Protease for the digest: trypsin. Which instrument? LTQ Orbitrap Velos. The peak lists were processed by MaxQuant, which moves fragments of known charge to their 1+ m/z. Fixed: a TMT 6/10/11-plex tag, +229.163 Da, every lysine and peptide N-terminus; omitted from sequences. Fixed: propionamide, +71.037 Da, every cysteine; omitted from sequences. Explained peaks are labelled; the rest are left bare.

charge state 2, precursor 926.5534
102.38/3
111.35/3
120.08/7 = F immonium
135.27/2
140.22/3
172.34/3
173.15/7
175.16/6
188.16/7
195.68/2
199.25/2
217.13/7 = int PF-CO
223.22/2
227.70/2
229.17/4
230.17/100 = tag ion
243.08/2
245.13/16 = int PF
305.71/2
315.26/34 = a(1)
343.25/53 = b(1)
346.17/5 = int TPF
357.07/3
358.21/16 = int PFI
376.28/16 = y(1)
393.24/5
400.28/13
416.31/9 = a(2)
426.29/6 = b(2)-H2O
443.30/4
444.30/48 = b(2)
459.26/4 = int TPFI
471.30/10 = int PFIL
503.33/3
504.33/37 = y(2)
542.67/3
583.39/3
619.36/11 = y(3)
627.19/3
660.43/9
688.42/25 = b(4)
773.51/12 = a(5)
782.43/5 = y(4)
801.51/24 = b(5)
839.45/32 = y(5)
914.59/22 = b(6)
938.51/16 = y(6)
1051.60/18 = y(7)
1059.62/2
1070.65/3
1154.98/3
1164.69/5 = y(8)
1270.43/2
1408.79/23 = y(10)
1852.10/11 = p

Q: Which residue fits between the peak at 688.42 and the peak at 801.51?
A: The interval measures 113.09 and matches leucine or isoleucine (L/I), residue mass 113.08.

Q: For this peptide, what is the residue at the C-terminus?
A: It is lysine (K).

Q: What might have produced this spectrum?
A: LTPFILVGYDQK (prob. 99%)

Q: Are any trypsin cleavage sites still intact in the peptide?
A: No, none.

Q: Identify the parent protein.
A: Carbonic anhydrase 4 (Ca4, Q64444), residues 66 to 77 (shared; other genes: 1).